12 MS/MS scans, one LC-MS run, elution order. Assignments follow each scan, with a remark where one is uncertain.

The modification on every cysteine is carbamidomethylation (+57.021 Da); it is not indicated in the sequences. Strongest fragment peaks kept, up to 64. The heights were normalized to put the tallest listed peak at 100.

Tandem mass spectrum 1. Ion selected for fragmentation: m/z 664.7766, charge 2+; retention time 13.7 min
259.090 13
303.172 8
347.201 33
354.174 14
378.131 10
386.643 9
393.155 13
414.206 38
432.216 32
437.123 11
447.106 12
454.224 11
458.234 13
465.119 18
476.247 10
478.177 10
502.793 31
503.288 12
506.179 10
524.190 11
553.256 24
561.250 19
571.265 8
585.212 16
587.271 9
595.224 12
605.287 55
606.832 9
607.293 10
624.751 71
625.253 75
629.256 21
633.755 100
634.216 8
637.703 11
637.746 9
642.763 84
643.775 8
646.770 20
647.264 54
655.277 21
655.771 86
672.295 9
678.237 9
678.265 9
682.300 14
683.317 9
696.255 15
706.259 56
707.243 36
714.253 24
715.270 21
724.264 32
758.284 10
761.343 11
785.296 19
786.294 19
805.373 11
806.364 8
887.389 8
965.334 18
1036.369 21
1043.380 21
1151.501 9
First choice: QLEEAEEEATR plus an aluminium ion in place of three protons (+23.958 Da), site not determined
Estimated probability: 90%
Alternative assignments: n/a
Fragment annotation:
prec-H2O++ 655.771
b6-H2O 706.259
y5 605.287
b6-NH3 707.243
y3 347.201
b6 724.264
b9-NH3 1036.369
b8-NH3 965.334
y4-H2O 458.234
b5 595.224
y7 805.373
b4 524.190
y4 476.247
b4-H2O 506.179
b3-NH3 378.131
y5-H2O 587.271

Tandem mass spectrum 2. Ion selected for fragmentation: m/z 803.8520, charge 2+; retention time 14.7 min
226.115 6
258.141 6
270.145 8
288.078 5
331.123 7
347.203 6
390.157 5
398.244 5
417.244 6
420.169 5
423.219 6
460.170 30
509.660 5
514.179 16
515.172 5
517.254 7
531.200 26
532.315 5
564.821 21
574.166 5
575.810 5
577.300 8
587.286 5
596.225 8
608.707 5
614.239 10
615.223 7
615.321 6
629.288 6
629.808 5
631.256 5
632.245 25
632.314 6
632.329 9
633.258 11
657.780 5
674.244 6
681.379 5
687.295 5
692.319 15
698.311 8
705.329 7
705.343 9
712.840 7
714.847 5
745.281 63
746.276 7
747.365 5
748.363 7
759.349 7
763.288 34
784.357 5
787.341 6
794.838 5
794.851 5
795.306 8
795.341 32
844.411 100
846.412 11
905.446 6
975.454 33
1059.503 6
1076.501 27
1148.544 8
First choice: NTDQ(+0.98)ATMPDNTAAQK
Estimated probability: 65%
Alternative assignments: N(+0.98)TDQATMPDNTAAQK (35%)
Localization is not certain.
Fragment annotation for the first candidate:
y8 844.411
b7-H2O 745.281
b7 763.288
y9 975.454
prec-NH3++ 795.341
b4 460.170
y10 1076.501
b5 531.200
b6 632.245
b5-NH3 514.179
b6-H2O 614.239
y6 632.329
b6-NH3 615.223
b7-NH3 746.276
b3 331.123
y4 417.244
y2-NH3 258.141
prec-H2O++ 794.851
y7 747.365
y13-H2O++ 687.295

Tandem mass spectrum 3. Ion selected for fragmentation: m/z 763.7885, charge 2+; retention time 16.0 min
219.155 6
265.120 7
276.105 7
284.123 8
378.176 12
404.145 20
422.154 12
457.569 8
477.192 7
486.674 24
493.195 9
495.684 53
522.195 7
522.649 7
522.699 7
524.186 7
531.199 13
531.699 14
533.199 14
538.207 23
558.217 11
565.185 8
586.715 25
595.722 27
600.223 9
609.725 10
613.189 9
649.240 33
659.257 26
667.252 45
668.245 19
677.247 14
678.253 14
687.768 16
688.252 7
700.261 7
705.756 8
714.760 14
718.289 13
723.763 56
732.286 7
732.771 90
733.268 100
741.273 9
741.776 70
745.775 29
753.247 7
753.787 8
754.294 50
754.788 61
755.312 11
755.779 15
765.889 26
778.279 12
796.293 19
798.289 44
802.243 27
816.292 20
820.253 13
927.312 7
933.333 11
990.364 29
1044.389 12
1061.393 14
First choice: EYEATLEECCAK plus an aluminium ion in place of three protons (+23.958 Da), site not determined
Estimated probability: 90%
Alternative assignments: n/a
Fragment annotation:
prec-H2O++ 754.788
y5 667.252
y5-H2O 649.240
y6-H2O 802.243
y4 538.207
b3-H2O 404.145
y6 820.253
b3 422.154
y3 378.176
y7 933.333
b4 493.195
a2 265.120

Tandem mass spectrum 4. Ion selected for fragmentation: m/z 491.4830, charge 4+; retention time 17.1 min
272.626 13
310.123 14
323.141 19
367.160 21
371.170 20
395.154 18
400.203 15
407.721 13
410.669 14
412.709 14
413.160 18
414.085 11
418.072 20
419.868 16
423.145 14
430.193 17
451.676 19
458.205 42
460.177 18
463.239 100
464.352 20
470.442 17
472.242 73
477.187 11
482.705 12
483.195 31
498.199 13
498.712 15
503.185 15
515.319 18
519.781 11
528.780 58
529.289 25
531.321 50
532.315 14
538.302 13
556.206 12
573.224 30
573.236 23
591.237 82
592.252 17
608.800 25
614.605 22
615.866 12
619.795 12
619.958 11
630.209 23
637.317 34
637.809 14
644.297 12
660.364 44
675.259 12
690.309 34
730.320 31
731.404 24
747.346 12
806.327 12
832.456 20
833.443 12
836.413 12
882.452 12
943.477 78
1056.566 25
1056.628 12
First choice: KMEDSVGCLET(-18.01)AEEVKR
Estimated probability: 65%
Alternative assignments: KMEDSVGCLE(-18.01)TAEEVKR (20%)
Localization is not certain.
Fragment annotation for the first candidate:
y8-H2O++ 463.239
b5 591.237
y8 943.477
y8++ 472.242
y9++ 528.780
y4 531.321
y5 660.364
b6 690.309
y11++ 637.317
y9 1056.566
y10++ 608.800
y6 731.404
b5-H2O 573.236
b3-H2O 371.170
y7++ 407.721
y9-H2O++ 519.781

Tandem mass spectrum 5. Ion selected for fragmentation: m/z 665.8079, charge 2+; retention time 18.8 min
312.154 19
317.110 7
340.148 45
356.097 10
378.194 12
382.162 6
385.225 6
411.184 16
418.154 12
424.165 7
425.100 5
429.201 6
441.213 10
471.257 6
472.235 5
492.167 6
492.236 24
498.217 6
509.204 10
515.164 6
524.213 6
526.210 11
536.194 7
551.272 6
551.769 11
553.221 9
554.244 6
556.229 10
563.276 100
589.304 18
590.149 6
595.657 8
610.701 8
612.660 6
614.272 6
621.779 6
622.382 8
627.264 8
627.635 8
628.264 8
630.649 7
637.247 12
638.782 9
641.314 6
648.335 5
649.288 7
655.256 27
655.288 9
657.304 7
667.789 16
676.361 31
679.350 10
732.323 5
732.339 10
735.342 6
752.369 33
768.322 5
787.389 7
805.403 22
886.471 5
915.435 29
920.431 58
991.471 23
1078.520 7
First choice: D(-18.01)ELADEIANSSGK
Estimated probability: 60%
Alternative assignments: DE(-18.01)LADEIANSSGK (25%)
Localization is not certain.
Fragment annotation for the first candidate:
y6 563.276
y9 920.431
b3 340.148
y7 676.361
b6 655.256
y5 492.236
y10 991.471
y8 805.403
a3 312.154
b4 411.184
y4 378.194
b6-H2O 637.247
b5 526.210
a6 627.264
prec-NH3++ 657.304
y8-H2O 787.389
a5 498.217

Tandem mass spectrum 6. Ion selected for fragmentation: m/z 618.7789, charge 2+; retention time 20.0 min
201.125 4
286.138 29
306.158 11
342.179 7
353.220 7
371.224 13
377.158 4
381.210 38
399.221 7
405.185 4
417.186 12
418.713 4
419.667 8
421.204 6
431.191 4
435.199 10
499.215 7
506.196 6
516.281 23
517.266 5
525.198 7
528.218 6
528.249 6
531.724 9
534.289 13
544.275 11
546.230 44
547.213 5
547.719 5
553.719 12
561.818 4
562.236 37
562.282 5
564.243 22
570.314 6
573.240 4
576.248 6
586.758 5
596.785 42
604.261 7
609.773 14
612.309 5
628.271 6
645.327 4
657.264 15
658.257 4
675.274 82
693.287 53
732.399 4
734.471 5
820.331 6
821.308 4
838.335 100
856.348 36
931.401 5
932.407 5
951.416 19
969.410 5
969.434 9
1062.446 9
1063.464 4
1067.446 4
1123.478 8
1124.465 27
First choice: LGDLYE(-18.01)EEMR
Estimated probability: 45%
Alternative assignments: LGDLYEE(-18.01)EMR (35%); LGDLYEEE(-18.01)MR (15%)
Localization is not certain.
Fragment annotation for the first candidate:
y6 838.335
y5 675.274
y4-H2O 546.230
b4-H2O 381.210
y9++ 562.236
b3 286.138
y4 564.243
y7 951.416
y5-H2O 657.264
prec-H2O++ 609.773
a4 371.224
a5 534.289
y3-H2O 417.186
y9-NH3++ 553.719
b5-H2O 544.275
y2 306.158
y3 435.199
b9 1062.446
y6++ 419.667
y9 1123.478
b4 399.221
y6-H2O 820.331
b8 M+1 932.407
b5 562.282
b8 931.401
y4-NH3 547.213
y6-NH3 821.308

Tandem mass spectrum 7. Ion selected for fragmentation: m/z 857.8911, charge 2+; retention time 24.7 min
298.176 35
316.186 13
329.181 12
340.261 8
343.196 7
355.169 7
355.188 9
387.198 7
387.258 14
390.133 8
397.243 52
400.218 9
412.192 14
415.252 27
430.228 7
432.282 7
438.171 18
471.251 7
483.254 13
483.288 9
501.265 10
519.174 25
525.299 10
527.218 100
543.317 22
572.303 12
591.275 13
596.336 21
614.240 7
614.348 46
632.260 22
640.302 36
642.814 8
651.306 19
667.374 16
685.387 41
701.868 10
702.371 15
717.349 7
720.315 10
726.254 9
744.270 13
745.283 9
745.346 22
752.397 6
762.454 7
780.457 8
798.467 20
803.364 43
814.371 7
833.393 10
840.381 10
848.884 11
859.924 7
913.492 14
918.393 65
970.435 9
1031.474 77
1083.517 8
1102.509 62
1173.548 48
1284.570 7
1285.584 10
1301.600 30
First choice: MEEEILLLEDQNSK plus an aluminium ion in place of three protons (+23.958 Da), site not determined
Estimated probability: 40%
Alternative assignments: other (60%)
Fragment annotation:
b4 519.174
b6 745.346
b5 632.260
y5 591.275
y6 744.270
prec-H2O++ 848.884
y8 970.435
y6-H2O 726.254
y9 1083.517
b3 390.133
a6 717.349
b5-H2O 614.240

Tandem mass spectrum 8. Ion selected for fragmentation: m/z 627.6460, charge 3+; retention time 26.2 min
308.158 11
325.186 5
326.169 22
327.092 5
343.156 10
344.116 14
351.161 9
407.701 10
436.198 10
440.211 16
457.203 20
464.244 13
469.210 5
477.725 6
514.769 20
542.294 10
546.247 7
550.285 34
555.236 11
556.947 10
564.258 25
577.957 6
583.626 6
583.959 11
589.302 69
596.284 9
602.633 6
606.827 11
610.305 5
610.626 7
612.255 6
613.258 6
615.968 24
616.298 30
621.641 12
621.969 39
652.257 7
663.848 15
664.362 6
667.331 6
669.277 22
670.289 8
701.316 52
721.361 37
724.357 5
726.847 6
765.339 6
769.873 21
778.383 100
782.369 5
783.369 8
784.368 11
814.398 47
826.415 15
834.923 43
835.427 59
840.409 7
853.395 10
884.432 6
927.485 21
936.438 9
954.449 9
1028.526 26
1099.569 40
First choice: DPLNDNIATLLHQSSDK
Estimated probability: 99%
Alternative assignments: n/a
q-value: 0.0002
Order taken from the database: S14-K17
Fragment annotation:
y14++ 778.383
y16+++ 589.302
y15++ M+1 835.427
y6 701.316
y7 814.398
y15++ 834.923
y10 1099.569
prec-NH3+++ 621.969
y13++ 721.361
y10++ 550.285
y9 1028.526
y5 564.258
b6 669.277
b3 326.169
y14-NH3++ 769.873
y8 927.485
internal LNDN 457.203
y9++ 514.769
b4 440.211
y12++ 663.848
y15-NH3++ 826.415
internal NDN 344.116
y8++ 464.244
prec-H2O+++ 621.641
b5 555.236
y11++ 606.827
b3-H2O 308.158
y7++ 407.701
b8 853.395
y4 436.198
internal LND 343.156
b9-H2O 936.438
b9 954.449
y6++ 351.161
y5-H2O 546.247
b6-NH3 652.257
b7-NH3 765.339
internal PLNDNI 667.331
internal PLN 325.186

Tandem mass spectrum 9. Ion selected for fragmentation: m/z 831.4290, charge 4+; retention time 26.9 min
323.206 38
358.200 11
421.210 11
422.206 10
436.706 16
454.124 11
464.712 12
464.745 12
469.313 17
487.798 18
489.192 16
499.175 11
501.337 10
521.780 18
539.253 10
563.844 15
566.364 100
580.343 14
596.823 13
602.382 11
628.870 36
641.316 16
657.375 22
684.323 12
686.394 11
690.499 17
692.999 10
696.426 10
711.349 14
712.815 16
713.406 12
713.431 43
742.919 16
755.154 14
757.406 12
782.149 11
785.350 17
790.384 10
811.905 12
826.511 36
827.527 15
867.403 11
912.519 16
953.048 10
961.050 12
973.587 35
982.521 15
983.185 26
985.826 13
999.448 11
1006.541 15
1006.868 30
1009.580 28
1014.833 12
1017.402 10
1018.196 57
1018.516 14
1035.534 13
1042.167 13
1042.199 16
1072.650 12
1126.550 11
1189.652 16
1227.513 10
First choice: TVAPSTCSKPTCPP(+15.99)PELLGGPSVFIFPPKPK
Estimated probability: 5%
Alternative assignments: TVAP(+15.99)STCSKPTCPPPELLGGPSVFIFPPKPK (5%); TVAPSTCSKP(+15.99)TCPPPELLGGPSVFIFPPKPK (5%); TVAPSTCSKPTCP(+15.99)PPELLGGPSVFIFPPKPK (5%); other (80%)
Localization is not certain.
Fragment annotation for the first candidate:
y5 566.364
y6 713.431
internal PPK 323.206
y11++ 628.870
y7 826.511
y8 973.587
y12++ 657.375
y4 469.313
y10++ 580.343
y9 1072.650

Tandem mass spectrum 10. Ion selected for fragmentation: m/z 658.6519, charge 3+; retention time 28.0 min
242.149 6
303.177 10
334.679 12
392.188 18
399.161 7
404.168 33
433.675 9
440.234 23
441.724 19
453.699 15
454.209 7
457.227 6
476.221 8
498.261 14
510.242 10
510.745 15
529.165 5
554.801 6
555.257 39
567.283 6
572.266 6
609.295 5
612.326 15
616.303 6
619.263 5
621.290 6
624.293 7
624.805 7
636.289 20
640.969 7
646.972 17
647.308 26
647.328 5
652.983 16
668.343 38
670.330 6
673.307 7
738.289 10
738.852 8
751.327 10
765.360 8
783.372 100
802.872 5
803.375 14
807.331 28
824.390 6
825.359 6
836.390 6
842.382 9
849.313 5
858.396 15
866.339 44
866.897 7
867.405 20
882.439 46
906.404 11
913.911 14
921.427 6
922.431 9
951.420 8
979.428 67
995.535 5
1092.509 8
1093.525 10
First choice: LQQELDDLLVDLDHQR with an aluminium ion in place of three protons (+23.958 Da); the site is not settled
Estimated probability: 90%
Alternative assignments: n/a
Fragment annotation:
y6 783.372
b8 979.428
y7 882.439
b7 866.339
y4 555.257
y5 668.343
y3 440.234
y7++ 441.724
y6++ 392.188
prec-NH3+++ 652.983
y14-NH3++ 858.396
b5 612.326
y8++ 498.261
y5++ 334.679
b6 751.327
y2 303.177
y15-NH3++ 922.431
b9 1092.509
y6-H2O 765.360
y14++ 866.897
y11-NH3++ 673.307
b14++ 836.390
b2 242.149
y9++ 554.801
y8 995.535
y13++ 802.872
b7-NH3 849.313

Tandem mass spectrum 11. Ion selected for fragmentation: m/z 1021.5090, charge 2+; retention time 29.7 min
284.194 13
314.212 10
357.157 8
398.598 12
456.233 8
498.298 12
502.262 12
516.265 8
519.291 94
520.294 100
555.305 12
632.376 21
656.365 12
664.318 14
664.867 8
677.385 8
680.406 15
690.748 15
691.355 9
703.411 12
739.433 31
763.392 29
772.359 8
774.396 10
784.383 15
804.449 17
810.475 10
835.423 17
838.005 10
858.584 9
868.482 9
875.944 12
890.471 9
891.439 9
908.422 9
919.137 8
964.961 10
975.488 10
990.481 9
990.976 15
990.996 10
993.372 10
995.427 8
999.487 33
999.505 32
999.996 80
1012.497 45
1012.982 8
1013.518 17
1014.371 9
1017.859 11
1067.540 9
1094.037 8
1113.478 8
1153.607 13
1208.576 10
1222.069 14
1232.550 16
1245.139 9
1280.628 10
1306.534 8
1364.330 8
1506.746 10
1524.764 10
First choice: unknown

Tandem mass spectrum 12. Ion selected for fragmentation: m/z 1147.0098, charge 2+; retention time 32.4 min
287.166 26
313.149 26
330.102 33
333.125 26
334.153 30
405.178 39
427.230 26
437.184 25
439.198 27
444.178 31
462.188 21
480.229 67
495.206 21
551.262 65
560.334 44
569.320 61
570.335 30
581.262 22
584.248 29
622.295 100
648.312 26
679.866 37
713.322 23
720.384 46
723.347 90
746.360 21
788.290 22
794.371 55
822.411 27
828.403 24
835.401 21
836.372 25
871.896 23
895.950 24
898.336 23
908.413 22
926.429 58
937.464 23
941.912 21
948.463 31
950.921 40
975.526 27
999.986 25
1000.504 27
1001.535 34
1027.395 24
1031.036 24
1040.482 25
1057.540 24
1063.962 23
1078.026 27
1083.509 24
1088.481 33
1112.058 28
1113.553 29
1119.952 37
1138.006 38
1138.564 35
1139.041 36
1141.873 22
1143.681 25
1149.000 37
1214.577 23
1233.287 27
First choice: LCYVALDFEQEMATAASSSSL
Estimated probability: 90%
Alternative assignments: n/a
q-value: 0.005
Order taken from the database: L1-Y3, V4-L6, F8-A13, S17-L21
Fragment annotation:
y7 622.295
y8 723.347
y5 480.229
y6 551.262
b6 720.384
internal FEQ 405.178
prec-H2O++ 1138.006
b3 437.184
b7 835.401

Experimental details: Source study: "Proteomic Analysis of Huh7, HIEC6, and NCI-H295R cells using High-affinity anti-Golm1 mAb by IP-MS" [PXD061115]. Organism(s): Homo sapiens. Sample details: strain: NCI-H295R; treatment: control IgG pull-down; extract: immunoprecipitation. Peptides were generated by digestion with trypsin. Source instrument: Bruker Daltonics timsTOF series.